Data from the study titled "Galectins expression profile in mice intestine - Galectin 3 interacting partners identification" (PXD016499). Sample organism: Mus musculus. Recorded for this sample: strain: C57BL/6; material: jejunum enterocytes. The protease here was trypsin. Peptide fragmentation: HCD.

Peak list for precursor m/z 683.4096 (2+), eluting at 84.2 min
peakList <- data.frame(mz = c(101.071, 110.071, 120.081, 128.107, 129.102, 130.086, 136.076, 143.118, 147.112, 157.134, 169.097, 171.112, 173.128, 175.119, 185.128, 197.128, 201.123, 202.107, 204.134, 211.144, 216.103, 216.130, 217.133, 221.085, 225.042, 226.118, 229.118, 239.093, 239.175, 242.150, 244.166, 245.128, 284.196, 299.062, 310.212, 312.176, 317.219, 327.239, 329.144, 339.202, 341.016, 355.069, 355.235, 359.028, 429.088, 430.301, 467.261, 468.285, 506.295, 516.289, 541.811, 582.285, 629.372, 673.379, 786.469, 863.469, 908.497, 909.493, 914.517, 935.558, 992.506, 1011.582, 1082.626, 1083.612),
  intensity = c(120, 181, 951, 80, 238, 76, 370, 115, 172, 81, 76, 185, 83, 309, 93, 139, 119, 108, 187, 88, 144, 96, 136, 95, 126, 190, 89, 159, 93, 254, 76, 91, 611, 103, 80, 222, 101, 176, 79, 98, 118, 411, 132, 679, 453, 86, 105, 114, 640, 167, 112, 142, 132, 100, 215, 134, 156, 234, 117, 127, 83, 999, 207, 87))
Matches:
  LGIAPQIQDLLGK (0.99)
Molecular formula: C62H108N16O18
Error: +1.4 ppm
From protein: Ras GTPase-activating-like protein IQGAP2 (Iqgap2, Q3UQ44)
Location: 159-171
Taxon: Mus musculus
Annotated peaks:
immonium Q 101.071
y1-H2O 129.102
y1-NH3 130.086
a2 143.118
y1 147.112
b2 171.112
y2 204.134
int. GIA 242.150
b3 284.196
y3 317.219
a4 327.239
int. PQI 339.202
b4 355.235
y4 430.301
int. PQIQ 467.261
y9²⁺ 506.295
y10²⁺ 541.811
int. PQIQD 582.285
y6 673.379
y7 786.469
y8 914.517
y9 1011.582
y10 1082.626